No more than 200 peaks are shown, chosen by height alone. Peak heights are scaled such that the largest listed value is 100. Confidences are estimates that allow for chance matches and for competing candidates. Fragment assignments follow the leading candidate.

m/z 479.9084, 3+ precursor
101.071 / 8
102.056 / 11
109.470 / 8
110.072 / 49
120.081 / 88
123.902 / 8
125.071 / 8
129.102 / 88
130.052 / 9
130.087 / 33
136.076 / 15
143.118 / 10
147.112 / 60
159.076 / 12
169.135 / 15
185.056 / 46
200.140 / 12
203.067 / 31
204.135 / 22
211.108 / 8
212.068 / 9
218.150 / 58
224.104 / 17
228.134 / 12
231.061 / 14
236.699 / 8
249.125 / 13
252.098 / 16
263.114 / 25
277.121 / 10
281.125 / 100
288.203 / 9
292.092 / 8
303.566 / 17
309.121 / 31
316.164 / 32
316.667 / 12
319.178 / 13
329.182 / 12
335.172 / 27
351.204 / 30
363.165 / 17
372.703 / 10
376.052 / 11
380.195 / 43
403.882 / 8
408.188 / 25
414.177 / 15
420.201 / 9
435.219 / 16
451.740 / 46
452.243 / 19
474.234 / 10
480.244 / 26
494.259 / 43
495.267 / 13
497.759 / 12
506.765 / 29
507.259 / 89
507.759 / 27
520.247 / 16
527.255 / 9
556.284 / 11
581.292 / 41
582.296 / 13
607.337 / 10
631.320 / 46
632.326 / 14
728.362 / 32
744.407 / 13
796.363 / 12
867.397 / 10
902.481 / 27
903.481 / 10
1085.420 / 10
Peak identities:
* 101.071 = Imm-Q
* 102.056 = Imm-E
* 110.072 = Imm-H
* 120.081 = Imm-F
* 129.102 = y1-18
* 130.087 = y1-17
* 147.112 = y1
* 159.076 = int(GT)
* 200.140 = y2-18
* 212.068 = b3
* 218.150 = y2
* 228.134 = int(VQ)
* 249.125 = int(FE-28)
* 252.098 = int(D(-18.01)GP)
* 277.121 = int(FE)
* 281.125 = a4
* 309.121 = b4
* 316.164 = y5^2
* 316.667 = y5^2 M+1
* 329.182 = y3-18
* 372.703 = y6^2
* 380.195 = a5
* 408.188 = b5
* 414.177 = int(HFE)
* 451.740 = y8^2
* 452.243 = y8^2 M+1
* 474.234 = precursor-17^3
* 494.259 = y4
* 495.267 = y4 M+1
* 506.765 = y9-18^2
* 507.259 = y9-17^2
* 507.759 = y9-17^2 M+1
* 631.320 = y5
* 632.326 = y5 M+1
* 744.407 = y6
* 902.481 = y8
* 903.481 = y8 M+1
ID: GD(-18.01)GPVQGTIHFEAK
Confidence: 80%
Could also be: nothing close

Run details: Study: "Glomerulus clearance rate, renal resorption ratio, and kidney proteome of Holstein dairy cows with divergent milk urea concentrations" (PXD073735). Species sampled: Bos taurus. Experimental condition: strain: German Holstein; material: kidney cortex and medulla; medium: total mixed ration, 15% crude protein. Proteins were subjected to digestion with trypsin. Analysis was carried out on Q Exactive HF.